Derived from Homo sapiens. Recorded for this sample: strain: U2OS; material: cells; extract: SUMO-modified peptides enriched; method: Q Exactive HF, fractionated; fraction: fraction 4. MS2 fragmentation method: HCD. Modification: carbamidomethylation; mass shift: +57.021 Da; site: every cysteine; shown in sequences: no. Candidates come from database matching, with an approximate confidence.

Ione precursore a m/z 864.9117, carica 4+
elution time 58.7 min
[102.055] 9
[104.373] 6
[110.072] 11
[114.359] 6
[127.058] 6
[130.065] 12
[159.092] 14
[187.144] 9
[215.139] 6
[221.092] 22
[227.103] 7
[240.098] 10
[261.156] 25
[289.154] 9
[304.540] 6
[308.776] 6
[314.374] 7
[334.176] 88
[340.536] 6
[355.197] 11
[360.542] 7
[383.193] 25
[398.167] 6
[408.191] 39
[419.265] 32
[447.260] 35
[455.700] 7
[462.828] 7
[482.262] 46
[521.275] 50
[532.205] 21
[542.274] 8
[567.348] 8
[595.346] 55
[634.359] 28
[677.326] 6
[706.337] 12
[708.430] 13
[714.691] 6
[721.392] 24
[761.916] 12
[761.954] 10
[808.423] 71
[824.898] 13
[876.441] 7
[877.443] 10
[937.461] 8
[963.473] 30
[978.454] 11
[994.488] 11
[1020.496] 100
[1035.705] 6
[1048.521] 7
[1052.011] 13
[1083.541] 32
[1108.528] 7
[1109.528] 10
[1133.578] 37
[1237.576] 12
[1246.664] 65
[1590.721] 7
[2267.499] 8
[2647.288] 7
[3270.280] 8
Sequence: NDFKYGLLPESWPKQETWENGESSLIM[Oxidation]NK
Assignment confidence: 90%
Lower-ranked matches: none in contention
Modified residues: oxidation on M27 | Matched intensity: 36% | Residues whose order the peaks leave open: N1-W18, N28-K29
Fragment assignments:
- Imm-E, 102.055
- Imm-W, 159.092
- y2, 261.156
- internal YGL, 334.176
- y3, 408.191
- internal YGLL, 447.260
- y4, 521.275
- y5, 634.359
- y6, 721.392
- y7, 808.423
- y8, 937.461
- y9, 994.488
- y10, 1108.528
- y10 iso1, 1109.528
- y11, 1237.576